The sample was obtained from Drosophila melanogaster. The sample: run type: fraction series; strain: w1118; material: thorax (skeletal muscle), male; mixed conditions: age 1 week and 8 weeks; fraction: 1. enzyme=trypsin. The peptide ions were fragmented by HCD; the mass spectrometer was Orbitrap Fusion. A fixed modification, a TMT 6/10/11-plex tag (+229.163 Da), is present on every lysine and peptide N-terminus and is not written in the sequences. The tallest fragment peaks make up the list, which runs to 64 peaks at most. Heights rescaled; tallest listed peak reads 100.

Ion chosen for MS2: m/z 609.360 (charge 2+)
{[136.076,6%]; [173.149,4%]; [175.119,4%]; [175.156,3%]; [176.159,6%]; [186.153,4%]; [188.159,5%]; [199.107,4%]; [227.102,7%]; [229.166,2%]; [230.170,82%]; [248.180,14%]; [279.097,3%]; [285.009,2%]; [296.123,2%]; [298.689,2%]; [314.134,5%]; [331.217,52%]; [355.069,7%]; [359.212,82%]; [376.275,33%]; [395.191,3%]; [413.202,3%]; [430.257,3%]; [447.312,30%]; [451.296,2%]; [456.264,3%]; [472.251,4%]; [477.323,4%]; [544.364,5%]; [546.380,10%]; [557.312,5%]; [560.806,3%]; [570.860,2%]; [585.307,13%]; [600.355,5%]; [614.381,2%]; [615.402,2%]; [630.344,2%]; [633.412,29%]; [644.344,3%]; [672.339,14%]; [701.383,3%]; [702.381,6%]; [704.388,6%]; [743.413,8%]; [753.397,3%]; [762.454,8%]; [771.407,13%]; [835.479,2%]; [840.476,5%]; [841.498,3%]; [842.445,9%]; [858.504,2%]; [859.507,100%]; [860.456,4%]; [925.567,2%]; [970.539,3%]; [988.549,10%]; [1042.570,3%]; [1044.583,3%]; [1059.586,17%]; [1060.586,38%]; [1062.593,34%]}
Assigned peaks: 376.275 -> y1, 447.312 -> y2, 546.380 -> y3, 633.412 -> y4, 762.454 -> y5, 859.507 -> y6, 430.257 -> y6^2, 359.212 -> b1, 456.264 -> b2, 585.307 -> b3, 672.339 -> b4, 771.407 -> b5, 842.445 -> b6, 615.402 -> y4-H2O, 841.498 -> y6-H2O, 753.397 -> b5-H2O, 331.217 -> a1, 557.312 -> a3, 644.344 -> a4, 743.413 -> a5, 600.355 -> prec-H2O^2, 199.107 -> PE-CO internal, 227.102 -> PE internal, 296.123 -> PES-H2O internal, 314.134 -> PES internal, 413.202 -> PESV internal, 230.170 -> intact tag
Possible identities:
  EPESVAK (secure, 99%)
Calculated mass: 1216.7069 Da; Explained intensity: 70%; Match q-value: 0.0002; From protein: Glucose-6-phosphate isomerase (Pgi, P52029); Location: 239-245; Organism: Drosophila melanogaster; Observed mass: 1216.705 Da